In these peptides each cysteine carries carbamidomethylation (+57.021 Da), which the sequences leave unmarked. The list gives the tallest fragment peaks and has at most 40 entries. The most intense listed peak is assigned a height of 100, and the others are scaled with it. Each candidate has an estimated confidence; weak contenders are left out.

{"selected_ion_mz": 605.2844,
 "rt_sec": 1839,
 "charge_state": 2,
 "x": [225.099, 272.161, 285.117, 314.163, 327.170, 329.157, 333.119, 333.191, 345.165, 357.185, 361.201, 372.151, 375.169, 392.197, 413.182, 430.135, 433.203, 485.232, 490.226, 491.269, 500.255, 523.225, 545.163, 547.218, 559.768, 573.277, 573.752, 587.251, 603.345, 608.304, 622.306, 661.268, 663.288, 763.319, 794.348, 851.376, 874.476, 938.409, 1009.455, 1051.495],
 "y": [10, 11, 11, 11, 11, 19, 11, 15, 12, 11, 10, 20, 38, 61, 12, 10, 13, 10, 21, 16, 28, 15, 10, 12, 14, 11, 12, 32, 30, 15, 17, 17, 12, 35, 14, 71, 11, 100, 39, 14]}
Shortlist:
  SALSGGDMVNMK 99%
PTMs: none
Monoisotopic mass: 1208.5529 Da
Matched intensity: 41%
Backbone bonds with an ion: 7 of 11
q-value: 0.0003
Ion assignments:
y3 +NMK 392.197
y4 +V 491.269
y5 +M 622.306
y7 +GD 794.348
y8 +G 851.376
y9 +S 938.409
y10 +L 1051.495
b3 +SAL 272.161
y3-17 375.169

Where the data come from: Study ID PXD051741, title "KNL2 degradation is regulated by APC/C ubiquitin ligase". The sample is from Arabidopsis thaliana. The sample: extract: IgG bead affinity purification, in-gel tryptic digest. Digest: trypsin. Mass spectrometer: maXis.